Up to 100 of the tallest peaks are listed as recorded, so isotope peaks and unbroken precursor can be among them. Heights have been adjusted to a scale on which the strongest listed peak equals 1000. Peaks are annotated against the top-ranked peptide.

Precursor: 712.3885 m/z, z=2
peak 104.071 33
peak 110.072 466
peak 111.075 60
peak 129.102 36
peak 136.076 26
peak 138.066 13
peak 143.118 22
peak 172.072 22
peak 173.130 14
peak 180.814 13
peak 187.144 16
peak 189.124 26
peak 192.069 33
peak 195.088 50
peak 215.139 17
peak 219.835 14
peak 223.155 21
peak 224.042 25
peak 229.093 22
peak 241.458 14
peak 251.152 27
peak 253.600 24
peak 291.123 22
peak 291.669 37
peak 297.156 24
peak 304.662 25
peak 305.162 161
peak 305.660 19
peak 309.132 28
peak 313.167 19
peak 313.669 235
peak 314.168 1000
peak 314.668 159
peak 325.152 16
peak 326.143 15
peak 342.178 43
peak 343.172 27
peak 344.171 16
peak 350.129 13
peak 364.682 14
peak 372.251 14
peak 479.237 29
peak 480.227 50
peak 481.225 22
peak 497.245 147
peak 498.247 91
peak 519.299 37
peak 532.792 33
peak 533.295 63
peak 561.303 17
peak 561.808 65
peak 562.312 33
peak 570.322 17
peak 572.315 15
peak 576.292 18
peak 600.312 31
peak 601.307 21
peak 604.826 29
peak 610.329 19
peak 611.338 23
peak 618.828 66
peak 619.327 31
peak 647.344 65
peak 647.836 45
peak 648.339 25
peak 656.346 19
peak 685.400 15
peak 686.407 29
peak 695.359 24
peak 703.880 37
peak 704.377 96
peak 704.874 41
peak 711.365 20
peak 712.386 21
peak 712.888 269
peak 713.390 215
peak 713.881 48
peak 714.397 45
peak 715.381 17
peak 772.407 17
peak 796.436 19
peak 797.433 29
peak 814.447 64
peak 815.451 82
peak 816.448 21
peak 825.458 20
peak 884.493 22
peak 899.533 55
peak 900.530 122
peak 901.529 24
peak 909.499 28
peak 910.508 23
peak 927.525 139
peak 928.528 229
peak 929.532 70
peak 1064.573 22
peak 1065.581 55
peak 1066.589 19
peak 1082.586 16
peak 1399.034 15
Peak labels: 189.12: y2 +GL, 497.25: y5 +HGN, 610.33: y6 +L, 343.17: b3 +ADR, 600.31: b6 +SGI, 814.45: b8 +IT, 927.53: b9 +L, 1064.57: b10 +H, 532.79: b10(2+), 561.30: b11(2+) +G, 342.18: y4-H2O, 480.23: y5-NH3, 326.14: b3-NH3, 796.44: b8-H2O, 909.50: b9-H2O, 572.32: a6, 899.53: a9, 703.88: p-NH3(2+), 712.39: p(2+), 229.09: internal GNG, 309.13: internal HGN, 110.07: immonium H, 111.08: immonium H iso1, 498.25: y5 iso1, 910.51: b9-H2O iso1
First choice: ADRSGIITLHGNGL [0.99]
Mass error: +3.2 ppm
Intensity explained: 26%
Bond coverage: 7 of 13
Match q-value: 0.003
Protein's organism: Desulfovibrio ferrophilus
Residues whose order the peaks leave open: A1-R3, S4-I6, I7-T8, G13-L14

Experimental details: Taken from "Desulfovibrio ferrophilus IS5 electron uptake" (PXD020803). The material is from Desulfovibrio ferrophilus. Conditions of this sample: strain: IS5; material: whole cells. The protein sample was treated with trypsin for digestion. The instrument was Q Exactive HF.